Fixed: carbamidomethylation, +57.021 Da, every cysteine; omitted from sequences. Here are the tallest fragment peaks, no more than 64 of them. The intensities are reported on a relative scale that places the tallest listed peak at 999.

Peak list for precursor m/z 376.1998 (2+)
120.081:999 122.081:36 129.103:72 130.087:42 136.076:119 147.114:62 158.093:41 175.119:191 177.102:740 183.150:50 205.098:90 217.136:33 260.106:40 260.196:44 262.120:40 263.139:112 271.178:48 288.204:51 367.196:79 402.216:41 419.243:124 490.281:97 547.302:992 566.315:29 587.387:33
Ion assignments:
ion	m/z
y1	175.119
y2	288.204
y3	419.243
y4	490.281
y5	547.302
b2	205.098
b3	262.120
y1-NH3	158.093
y2-NH3	271.178
y3-NH3	402.216
a2	177.102
precursor-H2O^2	367.196
int GAM	260.106
imm(F)	120.081
Candidates:
* GFGAMLR, probability 0.99
Mods: none; Chemical formula: C33H54N10O8S; Precursor mass error: +0.5 ppm; Precursor neutral mass: 750.385 Da

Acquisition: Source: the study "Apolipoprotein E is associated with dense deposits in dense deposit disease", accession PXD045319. Organism of origin: Homo sapiens. Conditions of this sample: material: laser-microdissected glomeruli (FFPE kidney biopsy). The protease used was trypsin.